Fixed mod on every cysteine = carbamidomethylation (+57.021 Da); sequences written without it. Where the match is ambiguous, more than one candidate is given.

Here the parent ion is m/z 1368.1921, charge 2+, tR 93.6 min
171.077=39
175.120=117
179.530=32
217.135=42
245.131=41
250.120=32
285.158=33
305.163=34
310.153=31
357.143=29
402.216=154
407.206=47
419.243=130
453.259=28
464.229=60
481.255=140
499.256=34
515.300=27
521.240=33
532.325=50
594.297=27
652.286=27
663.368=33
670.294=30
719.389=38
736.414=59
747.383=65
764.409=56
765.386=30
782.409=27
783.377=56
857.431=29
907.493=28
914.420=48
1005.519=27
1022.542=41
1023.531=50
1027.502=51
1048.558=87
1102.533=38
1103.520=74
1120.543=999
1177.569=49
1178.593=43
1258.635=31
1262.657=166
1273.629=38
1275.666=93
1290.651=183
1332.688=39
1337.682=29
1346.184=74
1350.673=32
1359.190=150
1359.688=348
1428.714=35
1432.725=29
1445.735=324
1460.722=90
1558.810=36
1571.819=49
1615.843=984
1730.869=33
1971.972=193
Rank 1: GPP[Oxidation]GRP[Oxidation]GLP[Oxidation]GADGLP[Oxidation]GPP[Oxidation]GTMLMLPFR
How sure: low, 55%
Other candidates: GP[Oxidation]PGRP[Oxidation]GLP[Oxidation]GADGLP[Oxidation]GPP[Oxidation]GTMLMLPFR, very low, 15%
Localization is not certain.
Fragment matches for the leading candidate:
y1	175.120
y3	419.243
y4	532.325
y5	663.368
y7	907.493
y11	1275.666
y12	1332.688
y13	1445.735
y14	1558.810
y15	1615.843
y16	1730.869
y19	1971.972
b5	481.255
b6	594.297
b8	764.409
b11	1005.519
b12	1120.543
b13	1177.569
b14	1290.651
b16	1460.722
b23++	1102.533
y2-NH3	305.163
y3-NH3	402.216
y4-NH3	515.300
y11-NH3	1258.635
y13-NH3	1428.714
y16-NH3++	857.431
b3-H2O	250.120
b5-NH3	464.229
b8-NH3	747.383
b12-NH3	1103.520
b14-NH3	1273.629
a5	453.259
a8	736.414
a14	1262.657
a16	1432.725
precursor-H2O++	1359.190
precursor-NH3++	1359.688
internal-P[Oxidation]G	171.077
internal-PF-CO	217.135
internal-PF	245.131
internal-P[Oxidation]GAD	357.143

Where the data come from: The sample comes from Homo sapiens. The protease here was trypsin. Instrument and fragmentation method: Orbitrap Fusion Lumos, HCD.